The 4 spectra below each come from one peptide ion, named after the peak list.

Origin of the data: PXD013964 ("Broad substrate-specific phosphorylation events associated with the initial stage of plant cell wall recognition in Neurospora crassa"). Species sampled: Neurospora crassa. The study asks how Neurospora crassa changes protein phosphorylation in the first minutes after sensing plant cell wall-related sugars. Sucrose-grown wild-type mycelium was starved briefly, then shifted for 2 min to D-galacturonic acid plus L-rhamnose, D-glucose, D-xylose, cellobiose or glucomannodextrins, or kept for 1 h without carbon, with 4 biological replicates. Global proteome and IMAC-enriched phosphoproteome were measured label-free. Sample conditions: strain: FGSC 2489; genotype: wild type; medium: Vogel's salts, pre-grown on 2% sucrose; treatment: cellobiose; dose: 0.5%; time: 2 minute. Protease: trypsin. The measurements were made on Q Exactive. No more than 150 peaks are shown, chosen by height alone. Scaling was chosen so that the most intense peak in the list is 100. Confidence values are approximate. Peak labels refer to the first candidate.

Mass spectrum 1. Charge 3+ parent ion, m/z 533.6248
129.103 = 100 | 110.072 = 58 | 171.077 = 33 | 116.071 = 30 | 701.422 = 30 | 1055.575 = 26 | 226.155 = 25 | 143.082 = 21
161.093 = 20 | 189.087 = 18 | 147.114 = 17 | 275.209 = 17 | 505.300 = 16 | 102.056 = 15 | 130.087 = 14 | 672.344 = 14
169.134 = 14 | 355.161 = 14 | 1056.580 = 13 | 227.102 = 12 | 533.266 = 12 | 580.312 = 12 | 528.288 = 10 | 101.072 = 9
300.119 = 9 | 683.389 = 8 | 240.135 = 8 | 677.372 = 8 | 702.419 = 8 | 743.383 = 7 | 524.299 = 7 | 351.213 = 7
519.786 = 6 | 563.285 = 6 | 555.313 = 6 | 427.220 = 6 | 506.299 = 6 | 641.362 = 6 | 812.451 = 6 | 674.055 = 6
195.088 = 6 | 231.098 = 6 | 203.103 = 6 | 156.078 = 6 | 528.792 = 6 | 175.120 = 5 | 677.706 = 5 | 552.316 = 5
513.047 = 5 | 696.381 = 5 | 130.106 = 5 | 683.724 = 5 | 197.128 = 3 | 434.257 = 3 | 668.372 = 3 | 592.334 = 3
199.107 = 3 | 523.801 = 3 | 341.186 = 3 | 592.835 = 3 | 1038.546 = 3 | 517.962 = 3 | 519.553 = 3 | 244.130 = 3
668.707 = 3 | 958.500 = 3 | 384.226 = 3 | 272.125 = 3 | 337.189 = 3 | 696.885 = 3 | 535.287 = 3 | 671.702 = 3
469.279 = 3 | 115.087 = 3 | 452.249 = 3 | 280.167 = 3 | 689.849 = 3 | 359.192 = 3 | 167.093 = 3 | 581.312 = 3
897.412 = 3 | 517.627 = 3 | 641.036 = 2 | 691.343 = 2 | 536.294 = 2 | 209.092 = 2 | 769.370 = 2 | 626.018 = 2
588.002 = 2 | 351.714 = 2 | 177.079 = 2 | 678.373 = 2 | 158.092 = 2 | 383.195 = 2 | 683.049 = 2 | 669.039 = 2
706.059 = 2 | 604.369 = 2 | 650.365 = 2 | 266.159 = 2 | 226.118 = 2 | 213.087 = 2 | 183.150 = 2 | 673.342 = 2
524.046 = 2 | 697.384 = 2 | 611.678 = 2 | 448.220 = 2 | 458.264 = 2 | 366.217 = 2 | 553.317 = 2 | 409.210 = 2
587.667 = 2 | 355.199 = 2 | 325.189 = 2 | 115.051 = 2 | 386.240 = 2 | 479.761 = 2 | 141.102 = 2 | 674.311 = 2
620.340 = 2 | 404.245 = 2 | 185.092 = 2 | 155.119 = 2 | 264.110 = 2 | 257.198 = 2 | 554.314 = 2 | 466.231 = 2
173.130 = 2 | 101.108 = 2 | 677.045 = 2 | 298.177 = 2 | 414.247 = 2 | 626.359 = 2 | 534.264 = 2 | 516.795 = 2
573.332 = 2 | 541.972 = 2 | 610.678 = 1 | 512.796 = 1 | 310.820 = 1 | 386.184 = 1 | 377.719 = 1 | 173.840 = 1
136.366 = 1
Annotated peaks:
* 147.11 = y1
* 275.21 = y2
* 404.25 = y3
* 505.30 = y4
* 604.37 = y5
* 701.42 = y6
* 351.21 = y6^2+
* 479.76 = y8^2+
* 1055.58 = y9
* 528.29 = y9^2+
* 592.33 = y10^2+
* 189.09 = b2
* 769.37 = b7
* 129.10 = y1-H2O
* 130.09 = y1-NH3
* 257.20 = y2-H2O
* 386.24 = y3-H2O
* 812.45 = y7-NH3
* 1038.55 = y9-NH3
* 519.79 = y9-NH3^2+
* 696.38 = y12-H2O^2+
* 171.08 = b2-H2O
* 300.12 = b3-H2O
* 161.09 = a2
* 280.17 = internal PVT-H2O
* 298.18 = internal PVT
* 325.19 = internal QPV
* 337.19 = internal EPK-H2O
* 355.16 = internal PEQ
* 355.20 = internal EPK
* 359.19 = internal TEK
* 427.22 = internal PVTE
* 452.25 = internal EPKP
* 458.26 = internal VTEK
* 555.31 = internal PVTEK
* 580.31 = internal PKPEQ
* 101.07 = immonium Q
* 101.11 = immonium K
* 102.06 = immonium E
* 130.11 = y1-H2O isotope
* 351.71 = y6^2+ isotope
* 506.30 = y4 isotope
* 528.79 = y9^2+ isotope
* 581.31 = internal PKPEQ isotope
* 592.84 = y10^2+ isotope
* 696.89 = y12-H2O^2+ isotope
* 697.38 = y12-H2O^2+ 2nd isotope
* 702.42 = y6 isotope
* 1056.58 = y9 isotope
Likeliest peptide: STEPKPEQPVTEKK via the M+1 peak
How sure: 99%
Other candidates: none close
Backbone bonds with an ion: 11 of 13
Source protein: Putative 26S proteasome complex subunit sem-1 (sem-1, Q7SA04)
Protein's organism: Neurospora crassa
Order not shown by the fragments: S1-T2, E3-P4

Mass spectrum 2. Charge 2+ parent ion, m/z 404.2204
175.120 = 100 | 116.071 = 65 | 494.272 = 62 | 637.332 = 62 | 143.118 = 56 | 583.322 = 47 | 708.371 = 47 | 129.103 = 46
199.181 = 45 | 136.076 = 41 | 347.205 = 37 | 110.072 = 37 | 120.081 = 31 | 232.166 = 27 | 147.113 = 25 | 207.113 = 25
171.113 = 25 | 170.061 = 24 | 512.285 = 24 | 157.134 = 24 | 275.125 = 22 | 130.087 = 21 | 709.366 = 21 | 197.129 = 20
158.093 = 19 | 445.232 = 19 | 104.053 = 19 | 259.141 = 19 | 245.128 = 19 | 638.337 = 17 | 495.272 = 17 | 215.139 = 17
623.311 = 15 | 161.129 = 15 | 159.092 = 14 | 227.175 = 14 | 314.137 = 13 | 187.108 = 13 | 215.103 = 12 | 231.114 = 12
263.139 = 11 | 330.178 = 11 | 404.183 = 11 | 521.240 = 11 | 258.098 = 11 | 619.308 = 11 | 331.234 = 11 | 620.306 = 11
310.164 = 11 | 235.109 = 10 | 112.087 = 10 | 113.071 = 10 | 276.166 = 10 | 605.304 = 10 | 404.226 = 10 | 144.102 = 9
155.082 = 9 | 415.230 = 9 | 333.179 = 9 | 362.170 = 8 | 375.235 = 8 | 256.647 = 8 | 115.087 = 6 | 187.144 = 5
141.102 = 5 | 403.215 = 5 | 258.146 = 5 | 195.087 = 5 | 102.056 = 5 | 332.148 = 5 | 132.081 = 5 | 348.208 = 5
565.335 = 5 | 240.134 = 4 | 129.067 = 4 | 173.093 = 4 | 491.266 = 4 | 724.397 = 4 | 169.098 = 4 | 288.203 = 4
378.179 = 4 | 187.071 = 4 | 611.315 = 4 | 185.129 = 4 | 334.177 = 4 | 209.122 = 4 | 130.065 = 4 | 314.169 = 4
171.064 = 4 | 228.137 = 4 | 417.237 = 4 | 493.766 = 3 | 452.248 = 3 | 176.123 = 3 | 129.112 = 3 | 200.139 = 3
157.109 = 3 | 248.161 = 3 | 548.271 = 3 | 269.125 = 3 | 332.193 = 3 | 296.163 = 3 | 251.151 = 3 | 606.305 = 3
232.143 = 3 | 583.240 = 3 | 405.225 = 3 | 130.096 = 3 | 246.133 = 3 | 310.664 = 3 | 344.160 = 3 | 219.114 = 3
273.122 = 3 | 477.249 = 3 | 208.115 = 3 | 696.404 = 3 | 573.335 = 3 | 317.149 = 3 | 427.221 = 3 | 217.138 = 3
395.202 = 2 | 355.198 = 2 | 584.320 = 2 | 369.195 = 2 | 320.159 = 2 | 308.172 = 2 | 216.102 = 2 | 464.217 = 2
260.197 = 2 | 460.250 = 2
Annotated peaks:
* 175.12 = y1
* 276.17 = y2
* 347.21 = y3
* 494.27 = y4
* 637.33 = y5
* 708.37 = y6
* 171.11 = b2
* 314.17 = b3
* 157.11 = y1-H2O
* 158.09 = y1-NH3
* 259.14 = y2-NH3
* 330.18 = y3-NH3
* 477.25 = y4-NH3
* 310.16 = y5-H2O^2+
* 296.16 = b3-H2O
* 143.12 = a2
* 320.16 = internal FAT
* 344.16 = internal AE[Methyl]F-H2O
* 362.17 = internal AE[Methyl]F
* 112.09 = immonium R-NH3
* 120.08 = immonium F
* 129.11 = immonium R
* 176.12 = y1 isotope
* 310.66 = y5-H2O^2+ isotope
* 348.21 = y3 isotope
* 495.27 = y4 isotope
* 638.34 = y5 isotope
Likeliest peptide: VAE[Methyl]FATR
How sure: 90%
Other candidates: none close
Backbone bonds with an ion: 6 of 6
Order not shown by the fragments: none

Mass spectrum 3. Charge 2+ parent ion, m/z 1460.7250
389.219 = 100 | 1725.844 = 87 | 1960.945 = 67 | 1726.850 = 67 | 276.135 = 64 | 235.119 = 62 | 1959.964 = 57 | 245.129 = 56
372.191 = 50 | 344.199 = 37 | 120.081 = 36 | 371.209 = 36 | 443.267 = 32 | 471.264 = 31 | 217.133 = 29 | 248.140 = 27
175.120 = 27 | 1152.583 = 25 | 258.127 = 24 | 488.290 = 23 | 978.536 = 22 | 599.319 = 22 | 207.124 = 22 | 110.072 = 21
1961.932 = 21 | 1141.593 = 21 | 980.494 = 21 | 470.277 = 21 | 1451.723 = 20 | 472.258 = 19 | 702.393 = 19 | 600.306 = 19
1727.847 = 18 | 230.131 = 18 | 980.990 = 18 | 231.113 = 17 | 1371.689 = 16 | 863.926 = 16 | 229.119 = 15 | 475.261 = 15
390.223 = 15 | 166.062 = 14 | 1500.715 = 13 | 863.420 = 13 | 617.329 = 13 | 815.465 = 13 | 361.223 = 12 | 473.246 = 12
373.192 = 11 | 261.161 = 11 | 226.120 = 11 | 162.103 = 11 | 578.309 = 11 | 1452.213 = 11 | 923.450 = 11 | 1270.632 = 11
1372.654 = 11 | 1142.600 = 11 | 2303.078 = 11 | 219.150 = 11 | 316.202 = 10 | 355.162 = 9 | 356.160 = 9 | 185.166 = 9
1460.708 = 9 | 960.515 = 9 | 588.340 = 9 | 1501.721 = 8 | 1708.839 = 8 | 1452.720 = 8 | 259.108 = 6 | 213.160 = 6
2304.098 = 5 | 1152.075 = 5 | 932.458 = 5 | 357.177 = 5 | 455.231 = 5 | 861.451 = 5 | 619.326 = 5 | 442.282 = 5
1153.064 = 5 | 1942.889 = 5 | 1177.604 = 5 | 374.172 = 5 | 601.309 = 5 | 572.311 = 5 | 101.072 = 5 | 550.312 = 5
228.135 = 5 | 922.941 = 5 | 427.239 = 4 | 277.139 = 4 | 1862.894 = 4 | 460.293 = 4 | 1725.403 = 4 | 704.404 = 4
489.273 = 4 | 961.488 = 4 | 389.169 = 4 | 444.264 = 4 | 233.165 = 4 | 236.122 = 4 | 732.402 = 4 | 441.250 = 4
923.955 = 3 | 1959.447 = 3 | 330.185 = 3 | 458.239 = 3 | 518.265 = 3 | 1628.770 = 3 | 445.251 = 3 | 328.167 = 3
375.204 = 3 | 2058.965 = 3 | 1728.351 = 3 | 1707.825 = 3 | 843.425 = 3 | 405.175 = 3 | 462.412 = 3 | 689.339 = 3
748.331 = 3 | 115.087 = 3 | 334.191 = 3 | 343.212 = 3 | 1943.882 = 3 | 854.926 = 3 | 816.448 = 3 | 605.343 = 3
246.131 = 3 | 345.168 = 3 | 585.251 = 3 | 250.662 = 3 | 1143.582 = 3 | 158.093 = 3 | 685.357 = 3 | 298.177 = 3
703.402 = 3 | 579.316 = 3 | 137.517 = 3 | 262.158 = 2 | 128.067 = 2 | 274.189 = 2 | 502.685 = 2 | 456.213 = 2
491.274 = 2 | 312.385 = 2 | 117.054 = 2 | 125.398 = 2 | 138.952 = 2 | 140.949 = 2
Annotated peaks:
* 175.12 = y1
* 274.19 = y2
* 361.22 = y3
* 475.26 = y4
* 588.34 = y5
* 702.39 = y6
* 815.47 = y7
* 978.54 = y8
* 1141.59 = y9
* 1270.63 = y10
* 1371.69 = y11
* 1500.72 = y12
* 1628.77 = y13
* 1725.84 = y14
* 863.42 = y14^2+
* 1862.89 = y15
* 1959.96 = y16
* 980.49 = y16^2+
* 1152.08 = y19^2+
* 276.14 = b2
* 389.22 = b3
* 488.29 = b4
* 617.33 = b5
* 861.45 = b7
* 960.52 = b8
* 158.09 = y1-NH3
* 343.21 = y3-H2O
* 344.20 = y3-NH3
* 458.24 = y4-NH3
* 685.36 = y6-NH3
* 1707.83 = y14-H2O
* 1708.84 = y14-NH3
* 854.93 = y14-NH3^2+
* 922.94 = y15-H2O^2+
* 923.45 = y15-NH3^2+
* 1942.89 = y16-NH3
* 1143.58 = y19-NH3^2+
* 258.13 = b2-H2O
* 259.11 = b2-NH3
* 371.21 = b3-H2O
* 372.19 = b3-NH3
* 470.28 = b4-H2O
* 471.26 = b4-NH3
* 599.32 = b5-H2O
* 600.31 = b5-NH3
* 843.43 = b7-H2O
* 1177.60 = b10-NH3
* 101.07 = a1
* 248.14 = a2
* 460.29 = a4
* 1451.72 = precursor-NH3^2+
* 185.17 = internal LV-CO
* 207.12 = internal PH-CO
* 213.16 = internal LV
* 217.13 = internal PF-CO
* 226.12 = internal PQ
* 228.14 = internal IN
* 229.12 = internal VE
* 233.17 = internal FL-CO
* 235.12 = internal PH
* 245.13 = internal PF
* 261.16 = internal FL
* 355.16 = internal PQE
* 356.16 = internal EPF-H2O
* 374.17 = internal EPF
* 441.25 = internal PFVP
* 489.27 = internal FLVE
* 578.31 = internal PFVPH
* 585.25 = internal PQETE
* 110.07 = immonium H
* 120.08 = immonium F
* 236.12 = internal PH isotope
* 246.13 = internal PF isotope
* 277.14 = b2 isotope
* 373.19 = b3-NH3 isotope
* 390.22 = b3 isotope
* 579.32 = internal PFVPH isotope
* 601.31 = b5-NH3 isotope
* 703.40 = y6 isotope
* 863.93 = y14^2+ isotope
* 923.96 = y15-NH3^2+ isotope
* 980.99 = y16^2+ isotope
* 1142.60 = y9 isotope
* 1152.58 = y19^2+ isotope
* 1452.21 = precursor-NH3^2+ isotope
* 1452.72 = precursor-NH3^2+ 2nd isotope
* 1501.72 = y12 isotope
* 1726.85 = y14 isotope
* 1727.85 = y14 2nd isotope
* 1943.88 = y16-NH3 isotope
Likeliest peptide: QFLVEPFVPHPQETEYYININSVR via the M+1 peak
How sure: 99%
Other candidates: none close
Backbone bonds with an ion: 21 of 23
Source protein: ATP citrate synthase (NCU06783, V5IN52)
Protein's organism: Neurospora crassa
Order not shown by the fragments: Q1-F2, P6-F7

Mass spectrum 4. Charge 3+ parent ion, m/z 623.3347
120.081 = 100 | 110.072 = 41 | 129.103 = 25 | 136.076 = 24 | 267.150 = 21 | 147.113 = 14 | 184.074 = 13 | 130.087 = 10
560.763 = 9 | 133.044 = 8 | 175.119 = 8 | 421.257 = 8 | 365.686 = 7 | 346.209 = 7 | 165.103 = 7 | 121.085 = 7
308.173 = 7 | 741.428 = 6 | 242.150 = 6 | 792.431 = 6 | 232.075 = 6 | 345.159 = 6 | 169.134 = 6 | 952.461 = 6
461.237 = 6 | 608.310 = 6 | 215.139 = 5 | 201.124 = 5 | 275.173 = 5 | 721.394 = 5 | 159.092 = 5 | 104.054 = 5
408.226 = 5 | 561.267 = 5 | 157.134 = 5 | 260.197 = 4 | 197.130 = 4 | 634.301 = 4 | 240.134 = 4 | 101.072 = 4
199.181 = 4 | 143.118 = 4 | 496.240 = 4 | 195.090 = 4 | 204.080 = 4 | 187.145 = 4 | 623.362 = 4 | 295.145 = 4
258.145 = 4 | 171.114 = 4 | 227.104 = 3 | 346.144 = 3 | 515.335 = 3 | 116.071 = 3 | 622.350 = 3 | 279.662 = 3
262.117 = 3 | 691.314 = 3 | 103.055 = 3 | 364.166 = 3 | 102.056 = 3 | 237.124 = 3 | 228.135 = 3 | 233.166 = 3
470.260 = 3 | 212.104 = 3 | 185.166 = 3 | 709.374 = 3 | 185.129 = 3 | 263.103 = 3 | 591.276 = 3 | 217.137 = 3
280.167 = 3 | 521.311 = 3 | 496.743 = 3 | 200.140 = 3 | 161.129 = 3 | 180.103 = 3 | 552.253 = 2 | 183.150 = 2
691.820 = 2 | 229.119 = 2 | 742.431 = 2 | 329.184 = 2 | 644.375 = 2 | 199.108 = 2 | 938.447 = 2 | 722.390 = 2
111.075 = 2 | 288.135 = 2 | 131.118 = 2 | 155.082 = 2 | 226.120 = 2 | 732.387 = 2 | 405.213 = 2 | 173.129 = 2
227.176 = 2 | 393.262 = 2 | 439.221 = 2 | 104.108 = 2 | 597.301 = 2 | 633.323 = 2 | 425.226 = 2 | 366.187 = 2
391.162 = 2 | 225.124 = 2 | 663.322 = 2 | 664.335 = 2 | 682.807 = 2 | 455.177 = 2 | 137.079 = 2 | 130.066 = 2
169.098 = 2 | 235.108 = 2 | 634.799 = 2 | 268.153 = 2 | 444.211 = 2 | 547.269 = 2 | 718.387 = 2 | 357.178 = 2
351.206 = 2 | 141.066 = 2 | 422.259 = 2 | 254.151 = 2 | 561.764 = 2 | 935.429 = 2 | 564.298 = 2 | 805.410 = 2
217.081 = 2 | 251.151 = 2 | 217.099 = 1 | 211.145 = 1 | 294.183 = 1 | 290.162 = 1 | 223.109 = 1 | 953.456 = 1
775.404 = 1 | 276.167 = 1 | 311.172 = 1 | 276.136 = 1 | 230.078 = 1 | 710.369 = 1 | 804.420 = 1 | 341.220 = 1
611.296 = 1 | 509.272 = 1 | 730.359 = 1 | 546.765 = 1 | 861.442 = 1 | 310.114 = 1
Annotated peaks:
* 147.11 = y1
* 260.20 = y2
* 187.15 = y3^2+
* 195.09 = b2
* 308.17 = b3
* 421.26 = b4
* 279.66 = b5^2+
* 730.36 = b7
* 365.69 = b7^2+
* 439.22 = b8^2+
* 496.24 = b9^2+
* 560.76 = b10^2+
* 634.30 = b11^2+
* 691.31 = b12^2+
* 129.10 = y1-H2O
* 130.09 = y1-NH3
* 290.16 = b3-H2O
* 552.25 = b10-NH3^2+
* 682.81 = b12-NH3^2+
* 393.26 = a4
* 310.11 = internal HGD
* 341.22 = internal NIL
* 391.16 = internal FNE
* 102.06 = immonium E
* 110.07 = immonium H
* 120.08 = immonium F
* 111.08 = immonium H isotope
* 121.09 = immonium F isotope
* 366.19 = b7^2+ isotope
* 422.26 = b4 isotope
* 496.74 = b9^2+ isotope
* 561.27 = b10^2+ isotope
* 561.76 = b10^2+ 2nd isotope
* 634.80 = b11^2+ isotope
* 691.82 = b12^2+ isotope
Likeliest peptide: HGLIHGDFNEFNILIK via the M+1 peak
How sure: 99%
Other candidates: none close
Backbone bonds with an ion: 13 of 15
Source protein: Serine/threonine-protein kinase RIO2 (rbg-40, Q7S8R7)
Protein's organism: Neurospora crassa
Order not shown by the fragments: H1-G2, G6-D7